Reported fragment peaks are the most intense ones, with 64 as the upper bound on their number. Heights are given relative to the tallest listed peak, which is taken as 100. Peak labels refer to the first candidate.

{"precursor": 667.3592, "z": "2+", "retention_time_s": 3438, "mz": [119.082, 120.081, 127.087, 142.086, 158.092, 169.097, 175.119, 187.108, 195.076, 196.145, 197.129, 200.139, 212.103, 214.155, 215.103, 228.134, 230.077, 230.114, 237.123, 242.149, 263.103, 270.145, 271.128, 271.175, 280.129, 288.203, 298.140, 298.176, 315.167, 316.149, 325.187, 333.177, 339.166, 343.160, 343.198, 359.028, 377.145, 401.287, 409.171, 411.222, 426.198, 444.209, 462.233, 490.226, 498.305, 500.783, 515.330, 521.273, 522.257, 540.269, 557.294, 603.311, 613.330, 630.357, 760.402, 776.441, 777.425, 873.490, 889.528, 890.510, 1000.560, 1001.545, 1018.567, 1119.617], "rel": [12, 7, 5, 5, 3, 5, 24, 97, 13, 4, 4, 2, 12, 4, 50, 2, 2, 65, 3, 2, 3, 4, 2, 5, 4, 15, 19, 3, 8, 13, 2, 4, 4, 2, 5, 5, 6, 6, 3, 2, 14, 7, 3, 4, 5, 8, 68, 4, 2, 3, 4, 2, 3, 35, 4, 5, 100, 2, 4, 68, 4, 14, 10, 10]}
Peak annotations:
- y6, 777.425
- a2, 187.108
- y4, 515.330
- y7, 890.510
- TQ internal, 230.114
- b2, 215.103
- y5, 630.357
- y1, 175.119
- b3-H2O, 298.140
- y2, 288.203
- y8-NH3, 1001.545
- b4-H2O, 426.198
- b3, 316.149
- TQ-H2O internal, 212.103
- y8, 1018.567
- y9, 1119.617
- b4, 444.209
- imm F, 120.081
- y3, 401.287
- FN(+0.98)N internal, 377.145
- y4-NH3, 498.305
- TQI internal, 343.198
- y2-NH3, 271.175
- y6-NH3, 760.402
- b5, 557.294
- QI-CO internal, 214.155
- IFN(+0.98)N internal, 490.226
- y5-NH3, 613.330
- b5-NH3, 540.269
- y1-NH3, 158.092
- FN(+0.98) internal, 263.103
- NI-CO internal, 200.139
- TQI-H2O internal, 325.187
- QI internal, 242.149
- NI internal, 228.134
- y7-NH3, 873.490
- N(+0.98)NI internal, 343.160
- N(+0.98)N internal, 230.077
Matches:
- DVTQIFN(+0.98)NILR | 99%
Mods: deamidation on N7 | Theoretical neutral mass: 1332.7038 Da | Precursor mass error: +0.1 ppm | Source protein: Calcium-binding protein 39-like (CAB39L, Q9H9S4) | Protein's organism: Homo sapiens | Precursor neutral mass: 1332.704 Da

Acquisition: The sample under study is from Homo sapiens. Protein digestion was performed with trypsin. The spectra were recorded with HCD fragmentation.